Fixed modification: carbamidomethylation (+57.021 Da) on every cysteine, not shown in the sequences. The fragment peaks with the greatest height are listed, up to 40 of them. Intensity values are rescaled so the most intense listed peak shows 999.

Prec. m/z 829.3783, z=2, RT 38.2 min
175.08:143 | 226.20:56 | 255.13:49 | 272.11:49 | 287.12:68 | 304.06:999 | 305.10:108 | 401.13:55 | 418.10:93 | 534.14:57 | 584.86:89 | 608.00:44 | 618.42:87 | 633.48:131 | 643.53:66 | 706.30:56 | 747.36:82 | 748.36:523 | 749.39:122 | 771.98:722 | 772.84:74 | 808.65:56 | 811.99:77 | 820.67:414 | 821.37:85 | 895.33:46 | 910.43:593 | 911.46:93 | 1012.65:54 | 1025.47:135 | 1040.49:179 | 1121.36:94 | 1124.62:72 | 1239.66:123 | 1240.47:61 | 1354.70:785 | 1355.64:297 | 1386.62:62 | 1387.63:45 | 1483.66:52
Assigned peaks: 175.08 y1 | 304.06 y2 | 618.42 y5 | 747.36 y6 | 910.43 y7 | 1025.47 y8 | 1124.62 y9 | 1386.62 y11 | 771.98 y12 2+ | 272.11 b2 | 534.14 b4 | 633.48 b5 | 748.36 b6 | 1040.49 b8 | 584.86 b9 2+ | 1239.66 b10 | 1354.70 b11 | 1483.66 b12 | 287.12 y2-NH3 | 401.13 y3-H2O | 255.13 b2-NH3 | 418.10 b3-NH3 | 1012.65 a8 | 820.67 precursor-H2O 2+ | 749.39 b6 iso1 | 1240.47 b10 iso1 | 1355.64 b11 iso1 | 1387.63 y11 iso1
Possible peptides:
1. DRYVVDYEQADER (prob. 99%)
Modifications: none
Precursor mass error: +2.5 ppm
Bonds covered: 11 of 12
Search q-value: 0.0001
Neutral mass: 1656.742 Da

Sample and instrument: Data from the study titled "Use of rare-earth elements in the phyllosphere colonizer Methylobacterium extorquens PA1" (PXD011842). The biological material was derived from Methylorubrum extorquens PA1. Recorded for this sample: strain: PA1; material: bacterial cells. The protein sample was treated with trypsin for digestion. For these measurements the instrument was Orbitrap Fusion and fragmentation was done by HCD. Low-resolution MS/MS; allow 0.5 m/z on fragment masses.